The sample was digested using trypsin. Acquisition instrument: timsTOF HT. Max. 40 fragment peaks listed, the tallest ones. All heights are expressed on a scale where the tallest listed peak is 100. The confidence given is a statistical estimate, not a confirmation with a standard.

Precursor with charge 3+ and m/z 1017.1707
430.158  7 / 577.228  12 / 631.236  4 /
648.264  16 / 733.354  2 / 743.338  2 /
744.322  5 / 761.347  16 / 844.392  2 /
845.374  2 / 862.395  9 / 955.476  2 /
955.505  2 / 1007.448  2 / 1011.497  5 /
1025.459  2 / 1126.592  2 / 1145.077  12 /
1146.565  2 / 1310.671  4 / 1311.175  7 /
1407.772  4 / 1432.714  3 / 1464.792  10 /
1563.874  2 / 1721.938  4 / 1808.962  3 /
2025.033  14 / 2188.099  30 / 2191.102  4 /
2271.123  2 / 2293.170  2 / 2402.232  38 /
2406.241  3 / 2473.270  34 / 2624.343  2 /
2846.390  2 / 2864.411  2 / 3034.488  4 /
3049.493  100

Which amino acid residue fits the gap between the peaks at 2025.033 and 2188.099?
The gap is 163.066, which matches tyrosine (Y), residue mass 163.063.

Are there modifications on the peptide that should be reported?
The answer is no.

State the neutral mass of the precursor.
3048.490 Da. Working: subtract the proton mass 1.00728 from the m/z, then multiply by 3.

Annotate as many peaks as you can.
m/z 1126.592: y9
m/z 1407.772: y12
m/z 1464.792: y13
m/z 1721.938: y16
m/z 1808.962: y17
m/z 955.505: y18 2+
m/z 2025.033: y19
m/z 2188.099: y20
m/z 1145.077: y21 2+
m/z 2402.232: y22
m/z 2473.270: y23
m/z 1310.671: y24 2+
m/z 2864.411: y26
m/z 1432.714: y26 2+
m/z 955.476: y26 3+
m/z 430.158: b4
m/z 577.228: b5
m/z 648.264: b6
m/z 761.347: b7
m/z 862.395: b8
m/z 1025.459: b9
m/z 2271.123: y21-H2O
m/z 2846.390: y26-H2O
m/z 631.236: b6-NH3
m/z 743.338: b7-H2O
m/z 744.322: b7-NH3
m/z 844.392: b8-H2O
m/z 845.374: b8-NH3
m/z 1007.448: b9-H2O
m/z 733.354: a7
m/z 1011.497: precursor-NH3 3+
m/z 3049.493: precursor
m/z 1311.175: y24 2+ 13C

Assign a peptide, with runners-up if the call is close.
NADEFALTYDTSGTVGPAIKDQAFNLYK, probability 0.99